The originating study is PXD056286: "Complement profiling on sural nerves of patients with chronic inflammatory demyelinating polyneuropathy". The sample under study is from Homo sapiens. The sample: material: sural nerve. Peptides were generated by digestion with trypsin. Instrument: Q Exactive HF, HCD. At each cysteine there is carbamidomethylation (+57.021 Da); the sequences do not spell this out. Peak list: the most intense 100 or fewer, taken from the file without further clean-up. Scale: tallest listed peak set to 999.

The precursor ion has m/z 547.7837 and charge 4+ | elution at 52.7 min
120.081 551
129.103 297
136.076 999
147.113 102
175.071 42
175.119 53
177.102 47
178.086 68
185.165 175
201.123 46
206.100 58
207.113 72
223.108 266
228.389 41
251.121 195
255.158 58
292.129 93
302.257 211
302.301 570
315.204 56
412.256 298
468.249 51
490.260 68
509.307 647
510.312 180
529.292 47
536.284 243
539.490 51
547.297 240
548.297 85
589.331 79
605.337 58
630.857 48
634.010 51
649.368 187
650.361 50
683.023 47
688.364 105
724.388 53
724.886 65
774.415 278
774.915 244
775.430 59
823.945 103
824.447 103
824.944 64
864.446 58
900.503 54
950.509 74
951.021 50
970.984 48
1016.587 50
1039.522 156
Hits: {"YSSGFVTADMIKEHLPPPAK": "90%"}
Calculated monoisotopic mass: 2187.1034 Da
Intensity explained: 58%
Bond coverage: 9 of 19
Protein match: NADH-cytochrome b5 reductase 2 (CYB5R2, Q6BCY4)
Protein positions: 223-242
Order not fixed by the main ion series: Y1-F5, T7-A8, M10-I11, K12-L15, P18-A19
Peak annotations: F immonium = 120.081, y1-H2O = 129.103, Y immonium = 136.076, y1 = 147.113, internal SS = 175.071, y2-NH3 = 201.123, a2 = 223.108, y5++ = 255.158, internal SGF = 292.129, y3 = 315.204, y4 = 412.256, y5 = 509.307, y5 isotope = 510.312, y11++ = 630.857, y12++ = 688.364, y14++ = 774.415, y14++ isotope = 774.915, y15++ = 823.945, y15++ isotope = 824.447, y15++ 2nd isotope = 824.944, y9 = 1016.587